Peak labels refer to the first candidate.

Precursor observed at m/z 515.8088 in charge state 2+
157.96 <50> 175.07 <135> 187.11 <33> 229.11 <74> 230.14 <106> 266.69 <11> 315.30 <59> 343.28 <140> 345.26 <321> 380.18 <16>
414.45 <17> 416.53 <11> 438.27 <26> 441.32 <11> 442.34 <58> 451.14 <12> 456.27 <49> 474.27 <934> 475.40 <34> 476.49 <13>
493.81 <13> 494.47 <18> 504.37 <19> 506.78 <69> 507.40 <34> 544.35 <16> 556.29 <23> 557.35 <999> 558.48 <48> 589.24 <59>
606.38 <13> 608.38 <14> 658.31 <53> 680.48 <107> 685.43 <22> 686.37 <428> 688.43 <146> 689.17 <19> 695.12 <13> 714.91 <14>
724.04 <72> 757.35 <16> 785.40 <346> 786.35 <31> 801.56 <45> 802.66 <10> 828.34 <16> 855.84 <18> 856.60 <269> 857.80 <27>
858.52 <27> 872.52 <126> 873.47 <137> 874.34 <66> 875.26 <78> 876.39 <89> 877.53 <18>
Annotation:
- y1, 175.07
- y3, 345.26
- y4, 474.27
- y5, 589.24
- y6, 688.43
- b1, 343.28
- b2, 442.34
- b3, 557.35
- b4, 686.37
- b5, 785.40
- b6, 856.60
- y2-NH3, 229.11
- y4-H2O, 456.27
- a1, 315.30
- a4, 658.31
- precursor-H2O++, 506.78
- y4 isotope, 475.40
- b3 isotope, 558.48
- b5 isotope, 786.35
Interpretation: [TMT6plex]-LVDEVAR (confidence 99%)
Modifications: a TMT 6/10/11-plex tag on the N-terminus; Theoretical neutral mass: 1029.6021 Da; Precursor mass error: +0.9 ppm; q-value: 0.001; Order not fixed by the main ion series: none

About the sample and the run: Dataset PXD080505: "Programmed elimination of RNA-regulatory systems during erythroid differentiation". Species listed for the study: Homo sapiens and Mus musculus. Experimental condition: material: sorted blood reticulocytes; method: TMT multiplexed, SPS-MS3 with FAIMS; fraction: BPRP fraction 10. Proteins were cut into peptides with trypsin. Fragmentation by CID. Fragment masses are of low resolution, good to about 0.5 m/z.